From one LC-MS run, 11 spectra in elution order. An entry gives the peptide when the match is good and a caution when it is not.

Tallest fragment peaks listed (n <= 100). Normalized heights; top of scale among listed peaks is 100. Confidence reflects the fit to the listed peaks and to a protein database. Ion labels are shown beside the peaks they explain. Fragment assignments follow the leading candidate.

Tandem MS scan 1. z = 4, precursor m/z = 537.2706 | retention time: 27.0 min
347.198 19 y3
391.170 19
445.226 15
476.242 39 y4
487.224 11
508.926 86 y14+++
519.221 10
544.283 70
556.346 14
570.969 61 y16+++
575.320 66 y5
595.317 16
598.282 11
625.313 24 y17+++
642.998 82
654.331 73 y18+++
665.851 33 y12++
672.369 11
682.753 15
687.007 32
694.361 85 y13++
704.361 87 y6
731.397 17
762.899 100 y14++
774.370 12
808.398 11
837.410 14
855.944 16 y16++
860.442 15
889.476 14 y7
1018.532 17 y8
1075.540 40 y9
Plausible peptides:
  ANSYSVHGAALGEK(cam)EVEATR - 75%

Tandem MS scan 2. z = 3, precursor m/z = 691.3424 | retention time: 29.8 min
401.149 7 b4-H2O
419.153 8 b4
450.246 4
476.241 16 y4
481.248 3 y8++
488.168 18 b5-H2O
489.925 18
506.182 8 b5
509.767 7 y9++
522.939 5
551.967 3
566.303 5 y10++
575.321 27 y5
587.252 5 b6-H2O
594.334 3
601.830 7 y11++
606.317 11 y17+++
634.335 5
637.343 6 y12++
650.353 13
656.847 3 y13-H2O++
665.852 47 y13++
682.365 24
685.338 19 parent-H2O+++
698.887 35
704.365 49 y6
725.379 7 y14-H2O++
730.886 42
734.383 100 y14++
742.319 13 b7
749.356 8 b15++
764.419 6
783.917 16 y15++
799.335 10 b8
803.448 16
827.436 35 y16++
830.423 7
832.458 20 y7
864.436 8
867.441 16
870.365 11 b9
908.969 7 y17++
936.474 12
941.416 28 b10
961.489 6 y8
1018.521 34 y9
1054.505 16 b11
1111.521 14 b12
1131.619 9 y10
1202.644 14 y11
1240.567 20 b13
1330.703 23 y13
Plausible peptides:
  AN(-nh3)SYSVHGAALGEKEVEATR - 70%

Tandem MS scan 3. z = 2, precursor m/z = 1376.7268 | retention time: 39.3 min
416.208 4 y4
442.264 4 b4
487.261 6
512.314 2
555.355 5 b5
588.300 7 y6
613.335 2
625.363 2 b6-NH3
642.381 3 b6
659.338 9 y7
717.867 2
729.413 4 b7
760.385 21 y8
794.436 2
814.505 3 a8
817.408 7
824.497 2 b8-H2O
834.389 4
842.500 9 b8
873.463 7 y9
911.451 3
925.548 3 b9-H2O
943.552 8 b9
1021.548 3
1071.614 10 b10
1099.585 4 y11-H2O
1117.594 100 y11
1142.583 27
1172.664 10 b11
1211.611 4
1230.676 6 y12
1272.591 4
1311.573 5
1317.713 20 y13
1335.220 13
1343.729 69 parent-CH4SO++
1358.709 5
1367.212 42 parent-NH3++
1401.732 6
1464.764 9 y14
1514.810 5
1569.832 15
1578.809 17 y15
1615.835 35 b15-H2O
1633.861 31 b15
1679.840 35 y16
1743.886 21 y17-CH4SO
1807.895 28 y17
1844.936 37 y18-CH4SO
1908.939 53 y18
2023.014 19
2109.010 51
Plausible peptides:
  AKIELSSLTQTNM(ox)SLPFITATADGPK via the M+2 peak - 99%
Matched intensity: 77% | Stretches of unproven order: A1-E4, P16-F17, T21-A22, D23-K26

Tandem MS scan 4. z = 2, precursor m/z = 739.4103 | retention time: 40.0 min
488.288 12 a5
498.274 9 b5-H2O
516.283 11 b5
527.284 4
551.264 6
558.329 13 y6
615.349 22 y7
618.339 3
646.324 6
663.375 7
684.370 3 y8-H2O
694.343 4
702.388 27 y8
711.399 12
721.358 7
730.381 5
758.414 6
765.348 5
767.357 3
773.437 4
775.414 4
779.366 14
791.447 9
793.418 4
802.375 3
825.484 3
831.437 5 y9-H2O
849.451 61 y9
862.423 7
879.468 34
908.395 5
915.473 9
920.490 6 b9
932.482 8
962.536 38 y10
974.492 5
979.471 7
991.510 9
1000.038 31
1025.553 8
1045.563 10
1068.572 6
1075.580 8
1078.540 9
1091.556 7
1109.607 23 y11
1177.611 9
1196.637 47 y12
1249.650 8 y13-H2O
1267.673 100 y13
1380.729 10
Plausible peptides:
  PIASFIFSGPTGVGK - 99%
Mass error: +5.7 ppm | Matched intensity: 57% | Stretches of unproven order: P1-I2, P10-K15

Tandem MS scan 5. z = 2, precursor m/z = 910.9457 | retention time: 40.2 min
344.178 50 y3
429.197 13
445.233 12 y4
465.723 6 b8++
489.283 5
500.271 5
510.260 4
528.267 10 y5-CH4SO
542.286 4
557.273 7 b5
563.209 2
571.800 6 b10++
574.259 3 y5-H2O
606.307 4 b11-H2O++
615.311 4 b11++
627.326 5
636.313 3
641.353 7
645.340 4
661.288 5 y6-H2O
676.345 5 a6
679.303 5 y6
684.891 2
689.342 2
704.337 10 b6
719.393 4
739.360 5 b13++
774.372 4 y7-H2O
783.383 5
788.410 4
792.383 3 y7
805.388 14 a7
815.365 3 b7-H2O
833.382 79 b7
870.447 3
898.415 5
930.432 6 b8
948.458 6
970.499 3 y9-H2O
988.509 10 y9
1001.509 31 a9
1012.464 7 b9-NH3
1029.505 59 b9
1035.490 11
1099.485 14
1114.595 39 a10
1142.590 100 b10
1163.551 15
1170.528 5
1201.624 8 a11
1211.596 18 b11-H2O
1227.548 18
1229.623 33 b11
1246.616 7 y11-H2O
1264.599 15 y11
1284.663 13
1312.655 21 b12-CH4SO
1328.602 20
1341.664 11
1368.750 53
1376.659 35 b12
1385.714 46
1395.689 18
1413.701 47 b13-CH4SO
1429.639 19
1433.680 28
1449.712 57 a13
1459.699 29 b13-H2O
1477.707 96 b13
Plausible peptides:
  GIDRDFEPVLSM(ox)TPLN(deam) - 98%
Mass error: +5.8 ppm | Matched intensity: 71% | Stretches of unproven order: G1-D5, P14-N16

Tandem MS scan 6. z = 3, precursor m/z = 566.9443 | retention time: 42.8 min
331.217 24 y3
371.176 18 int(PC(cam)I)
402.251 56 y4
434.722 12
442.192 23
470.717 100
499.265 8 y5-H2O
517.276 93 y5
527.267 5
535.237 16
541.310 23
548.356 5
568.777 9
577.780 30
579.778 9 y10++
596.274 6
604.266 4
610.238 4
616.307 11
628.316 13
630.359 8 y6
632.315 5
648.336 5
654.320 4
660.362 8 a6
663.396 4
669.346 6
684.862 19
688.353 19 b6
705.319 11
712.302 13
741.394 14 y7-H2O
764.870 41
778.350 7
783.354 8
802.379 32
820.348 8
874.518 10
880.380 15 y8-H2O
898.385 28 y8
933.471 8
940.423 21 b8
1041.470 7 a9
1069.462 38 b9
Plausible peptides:
  APC(cam)IVFIDEIDAVGR and an aluminium ion in place of three protons (+23.958 Da), position not fixed by the fragments - 90%

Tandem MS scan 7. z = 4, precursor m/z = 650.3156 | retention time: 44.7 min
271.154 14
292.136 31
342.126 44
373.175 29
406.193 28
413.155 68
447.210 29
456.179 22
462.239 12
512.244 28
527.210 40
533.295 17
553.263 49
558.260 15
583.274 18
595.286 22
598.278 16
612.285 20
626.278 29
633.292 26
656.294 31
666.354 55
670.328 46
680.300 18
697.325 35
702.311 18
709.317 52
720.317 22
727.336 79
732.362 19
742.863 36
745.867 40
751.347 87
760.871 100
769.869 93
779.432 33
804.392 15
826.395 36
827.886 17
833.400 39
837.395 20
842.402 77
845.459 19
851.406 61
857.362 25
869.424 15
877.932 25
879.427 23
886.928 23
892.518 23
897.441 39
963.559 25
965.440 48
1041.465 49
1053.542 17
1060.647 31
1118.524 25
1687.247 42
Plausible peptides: unknown

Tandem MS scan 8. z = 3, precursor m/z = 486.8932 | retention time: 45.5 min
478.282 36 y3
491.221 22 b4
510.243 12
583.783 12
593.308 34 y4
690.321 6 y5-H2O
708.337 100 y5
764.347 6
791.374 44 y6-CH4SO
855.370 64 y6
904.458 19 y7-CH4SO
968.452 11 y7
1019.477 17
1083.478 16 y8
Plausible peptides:
  DLFDIM(ox)DDW(kyn)LR - 85%
Mass error: +5.5 ppm | Matched intensity: 88% | Stretches of unproven order: D1-F3, W9-R11

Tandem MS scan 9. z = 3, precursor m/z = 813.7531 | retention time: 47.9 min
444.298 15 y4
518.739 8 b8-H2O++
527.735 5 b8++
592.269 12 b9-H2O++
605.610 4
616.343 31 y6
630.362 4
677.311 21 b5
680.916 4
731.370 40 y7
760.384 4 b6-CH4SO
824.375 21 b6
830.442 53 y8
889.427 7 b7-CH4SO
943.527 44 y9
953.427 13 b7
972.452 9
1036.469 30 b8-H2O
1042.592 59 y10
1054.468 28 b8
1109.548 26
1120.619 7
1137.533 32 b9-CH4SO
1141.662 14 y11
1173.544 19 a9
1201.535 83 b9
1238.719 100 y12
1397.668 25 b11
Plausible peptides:
  (fo)-RM(ox)PTFFETFPVVLVDGDGIVR - 45%
  RM(ox)PT(fo)FFETFPVVLVDGDGIVR - 30%
  (fo)-RMP(ox)TFFETFPVVLVDGDGIVR - 5%
Too few site-determining ions to place the modification firmly.

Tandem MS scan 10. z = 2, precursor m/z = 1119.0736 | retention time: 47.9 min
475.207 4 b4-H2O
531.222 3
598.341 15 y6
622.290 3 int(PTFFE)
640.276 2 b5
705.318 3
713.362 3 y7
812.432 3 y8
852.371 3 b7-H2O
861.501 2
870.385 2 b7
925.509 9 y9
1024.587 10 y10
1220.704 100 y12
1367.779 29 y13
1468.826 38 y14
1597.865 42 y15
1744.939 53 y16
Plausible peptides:
  M(ox)PTFFETFPVVLVDGD(-h2o)GIVR - 70%
  MP(ox)TFFETFPVVLVDGD(-h2o)GIVR - 10%
Too few site-determining ions to place the modification firmly.

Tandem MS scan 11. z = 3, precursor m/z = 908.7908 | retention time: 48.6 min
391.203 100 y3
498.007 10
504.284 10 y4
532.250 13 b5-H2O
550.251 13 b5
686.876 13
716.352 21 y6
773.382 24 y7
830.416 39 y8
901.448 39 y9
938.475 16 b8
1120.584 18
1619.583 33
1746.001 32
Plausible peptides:
  ISYADLFQLASATAIEEAGGPDIPM(ox)K - 80%
  ISYADLFQLASATAIEEAGGPDIP(ox)MK - 5%
Too few site-determining ions to place the modification firmly.

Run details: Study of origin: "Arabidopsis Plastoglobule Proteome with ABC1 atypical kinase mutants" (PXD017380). The origin of the sample is Arabidopsis thaliana. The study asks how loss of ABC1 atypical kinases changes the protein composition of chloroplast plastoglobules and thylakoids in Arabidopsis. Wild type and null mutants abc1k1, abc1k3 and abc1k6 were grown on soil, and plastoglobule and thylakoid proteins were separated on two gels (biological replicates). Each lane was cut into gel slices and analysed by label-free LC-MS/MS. Experimental condition: strain: Col-0; time: 2.5 weeks growth; medium: soil, 16 hour photoperiod. Enzyme used for proteolysis: trypsin. Acquired on Q Exactive.